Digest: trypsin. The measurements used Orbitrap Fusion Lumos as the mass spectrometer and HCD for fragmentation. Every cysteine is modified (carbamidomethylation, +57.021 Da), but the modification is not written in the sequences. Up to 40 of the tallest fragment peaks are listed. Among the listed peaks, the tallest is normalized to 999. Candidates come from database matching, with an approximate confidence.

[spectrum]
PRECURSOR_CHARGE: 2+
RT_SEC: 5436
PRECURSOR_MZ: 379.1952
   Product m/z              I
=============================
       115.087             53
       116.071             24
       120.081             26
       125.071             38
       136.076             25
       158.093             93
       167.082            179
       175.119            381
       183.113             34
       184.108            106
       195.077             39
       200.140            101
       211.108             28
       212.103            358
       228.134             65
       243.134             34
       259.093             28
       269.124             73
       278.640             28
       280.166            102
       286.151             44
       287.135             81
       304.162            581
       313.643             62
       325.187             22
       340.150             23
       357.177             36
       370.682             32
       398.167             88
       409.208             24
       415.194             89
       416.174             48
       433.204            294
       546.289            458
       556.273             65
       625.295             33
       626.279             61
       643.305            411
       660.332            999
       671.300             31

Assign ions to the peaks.
- y1-NH3, 158.093
- y1, 175.119
- a3, 200.140
- b3, 228.134
- y2-H2O, 286.151
- y2-NH3, 287.135
- y2, 304.162
- b4, 325.187
- p-NH3^2, 370.682
- y3-H2O, 415.194
- y3-NH3, 416.174
- y3, 433.204

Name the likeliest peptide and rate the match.
GGLPEER
Conf.: 90%
Could also be: none close

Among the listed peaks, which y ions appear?
y1, y2 and y3.

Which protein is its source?
Homeobox protein Hox-D10 (HOXD10, P28358), residues 223 to 229.

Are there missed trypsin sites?
None present.